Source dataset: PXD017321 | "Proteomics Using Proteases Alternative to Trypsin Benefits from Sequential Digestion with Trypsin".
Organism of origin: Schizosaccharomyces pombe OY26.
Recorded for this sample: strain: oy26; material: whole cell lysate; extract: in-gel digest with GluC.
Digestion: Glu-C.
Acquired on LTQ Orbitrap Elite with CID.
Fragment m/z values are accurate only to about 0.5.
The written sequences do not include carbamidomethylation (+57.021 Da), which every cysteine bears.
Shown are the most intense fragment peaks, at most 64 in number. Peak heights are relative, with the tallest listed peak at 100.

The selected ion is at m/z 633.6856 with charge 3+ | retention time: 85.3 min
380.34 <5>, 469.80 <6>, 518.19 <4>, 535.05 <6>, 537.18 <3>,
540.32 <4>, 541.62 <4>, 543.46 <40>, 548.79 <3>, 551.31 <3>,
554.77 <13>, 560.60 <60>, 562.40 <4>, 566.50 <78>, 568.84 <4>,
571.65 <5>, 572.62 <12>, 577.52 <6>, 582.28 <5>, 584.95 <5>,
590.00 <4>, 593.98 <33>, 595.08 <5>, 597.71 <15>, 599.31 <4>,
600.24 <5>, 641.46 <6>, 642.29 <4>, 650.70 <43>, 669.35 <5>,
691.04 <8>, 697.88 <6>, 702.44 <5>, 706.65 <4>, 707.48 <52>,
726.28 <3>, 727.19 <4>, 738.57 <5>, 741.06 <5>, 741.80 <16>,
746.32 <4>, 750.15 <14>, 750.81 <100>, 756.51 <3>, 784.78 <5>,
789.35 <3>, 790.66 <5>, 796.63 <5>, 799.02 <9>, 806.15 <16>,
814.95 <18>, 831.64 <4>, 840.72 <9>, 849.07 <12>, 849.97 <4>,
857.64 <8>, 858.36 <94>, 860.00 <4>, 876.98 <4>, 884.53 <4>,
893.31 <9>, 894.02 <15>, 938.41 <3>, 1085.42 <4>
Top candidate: LASQSILTPNDLKKLEE
Probability correct: 99%
Formula: C83H143N21O29 | Cleavages seen: 6 of 16 | Neutral mass: 1898.035 Da | Order not fixed by the main ion series: L1-A2, S3-Q4, S5-I6, P9-K13, K14-E17
What each peak is:
ion	m/z
y13++	750.81
y15++	858.36
y11++	650.70
y9++	543.46
y10++	593.98
y15-H2O++	849.07
y15+++	572.62
y16++ or b9-H2O+	893.31
b6+	600.24
b6-H2O+	582.28
y4+	518.19